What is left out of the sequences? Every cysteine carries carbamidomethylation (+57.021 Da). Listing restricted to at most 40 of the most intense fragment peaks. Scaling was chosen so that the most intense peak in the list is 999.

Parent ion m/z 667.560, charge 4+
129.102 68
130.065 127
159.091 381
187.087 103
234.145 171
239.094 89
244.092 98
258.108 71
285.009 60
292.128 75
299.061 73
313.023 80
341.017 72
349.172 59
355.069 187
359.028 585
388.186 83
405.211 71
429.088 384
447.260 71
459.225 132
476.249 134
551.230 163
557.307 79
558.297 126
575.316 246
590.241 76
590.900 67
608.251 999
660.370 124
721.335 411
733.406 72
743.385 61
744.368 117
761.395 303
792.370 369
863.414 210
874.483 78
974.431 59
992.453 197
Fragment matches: 129.10 y1-H2O, 159.09 imm. W, 234.15 y2, 244.09 int. DQ, 258.11 int. QE, 292.13 b2, 349.17 y3, 388.19 b3-NH3, 405.21 b3, 447.26 int. YLAV, 459.23 b4-NH3, 476.25 b4, 551.23 y5, 557.31 b5-H2O, 558.30 b5-NH3, 575.32 b5, 590.24 y6-H2O, 608.25 y6, 721.34 y7, 733.41 a6, 743.39 b6-H2O, 744.37 b6-NH3, 761.40 b6, 792.37 y8, 863.41 y9, 874.48 b7, 974.43 y10-H2O, 992.45 y10
Candidate sequences:
#1 QYLAVWIEDQN[Deamidated]WQEAALGSDDSK - uncertain, 55%
#2 QYLAVWIEDQ[Deamidated]NWQEAALGSDDSK - outside chance, 30%
#3 QYLAVWIEDQNWQ[Deamidated]EAALGSDDSK - outside chance, 15%
Same sequence; the site is what is uncertain.
Protein match: Signal transducer and activator of transcription 2 (STAT2, P52630) | Position in protein: 33-55 | Protein's organism: Homo sapiens | Neutral mass: 2666.211 Da

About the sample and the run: Organism(s): Homo sapiens. Cleaved with trypsin. Fragmentation was carried out by HCD.